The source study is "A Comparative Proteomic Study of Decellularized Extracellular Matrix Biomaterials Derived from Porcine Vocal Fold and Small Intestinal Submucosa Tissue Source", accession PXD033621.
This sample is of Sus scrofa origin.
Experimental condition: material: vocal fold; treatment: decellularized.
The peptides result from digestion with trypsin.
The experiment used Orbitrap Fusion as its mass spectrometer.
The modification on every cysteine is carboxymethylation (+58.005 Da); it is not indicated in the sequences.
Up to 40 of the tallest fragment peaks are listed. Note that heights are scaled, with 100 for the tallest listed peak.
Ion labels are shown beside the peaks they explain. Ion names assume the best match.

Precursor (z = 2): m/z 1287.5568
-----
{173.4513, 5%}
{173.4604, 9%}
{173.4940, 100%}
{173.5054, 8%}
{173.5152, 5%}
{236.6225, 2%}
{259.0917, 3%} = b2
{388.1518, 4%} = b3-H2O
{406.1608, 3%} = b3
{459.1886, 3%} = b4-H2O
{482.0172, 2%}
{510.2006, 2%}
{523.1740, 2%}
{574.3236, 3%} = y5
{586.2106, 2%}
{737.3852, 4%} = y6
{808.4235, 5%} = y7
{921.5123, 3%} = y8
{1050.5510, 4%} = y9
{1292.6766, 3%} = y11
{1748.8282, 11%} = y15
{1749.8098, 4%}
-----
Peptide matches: {"EEFASTCPDDEEIELAYEQVAK": "good, 90%"}
Mods: only the fixed ones | Error: -0.5 ppm | Matched intensity: 24% | Cleavages seen: 9 of 21 | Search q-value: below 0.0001 | Residues the ladder does not order: A4-C7, P8-E11, E12-I13, E18-K22